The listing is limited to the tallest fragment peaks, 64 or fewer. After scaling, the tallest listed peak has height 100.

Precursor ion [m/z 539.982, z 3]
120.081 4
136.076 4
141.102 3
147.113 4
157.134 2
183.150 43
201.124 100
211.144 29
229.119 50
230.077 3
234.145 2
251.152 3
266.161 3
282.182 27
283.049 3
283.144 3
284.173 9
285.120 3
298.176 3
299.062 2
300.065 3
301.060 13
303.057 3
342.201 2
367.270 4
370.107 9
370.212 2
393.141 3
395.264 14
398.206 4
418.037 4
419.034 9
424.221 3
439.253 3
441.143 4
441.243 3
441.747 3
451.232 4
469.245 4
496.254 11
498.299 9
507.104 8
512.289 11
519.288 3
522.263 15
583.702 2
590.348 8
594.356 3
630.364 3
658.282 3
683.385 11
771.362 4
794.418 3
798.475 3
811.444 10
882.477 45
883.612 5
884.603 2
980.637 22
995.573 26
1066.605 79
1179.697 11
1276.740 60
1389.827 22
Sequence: DILPIALAQNATLHK
Estimated probability: 99%
Chemical formula: C73H124N20O21
Explained intensity: 75%
Backbone bonds with an ion: 11 of 14
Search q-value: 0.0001
Protein match: G2/mitotic-specific cyclin-B3 isoform X1 (LOC113493085, A0A7E5VEH9)
Position in protein: 466-480
Protein's organism: Trichoplusia ni
Neutral mass: 1616.924 Da
Peak identities:
201.124  a2
1066.605  y10
1276.740  y12
229.119  b2
882.477  y8
183.150  int LP-CO
211.144  int LP
282.182  int PIA
995.573  y9
1389.827  y13
395.264  int LPIA
683.385  y6
1179.697  y11
811.444  y7
284.173  y2
498.299  y4
590.348  y11 2+
147.113  y1
794.418  y7-NH3
439.253  b4
251.152  int LH
630.364  y12-NH3 2+
441.747  y8 2+
266.161  y2-H2O
342.201  b3

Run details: The study covers Spodoptera frugiperda and Trichoplusia ni. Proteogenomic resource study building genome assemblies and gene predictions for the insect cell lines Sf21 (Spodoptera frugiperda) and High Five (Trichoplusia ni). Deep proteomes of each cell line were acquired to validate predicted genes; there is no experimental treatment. Conditions of this sample: strain: High Five; material: cells; extract: tryptic peptides, high pH reversed-phase prefractionated; method: MaxQuant Andromeda peak list, HCD FTMS. The protease here was trypsin. The peak lists were processed by MaxQuant, which moves fragments of known charge to their 1+ m/z.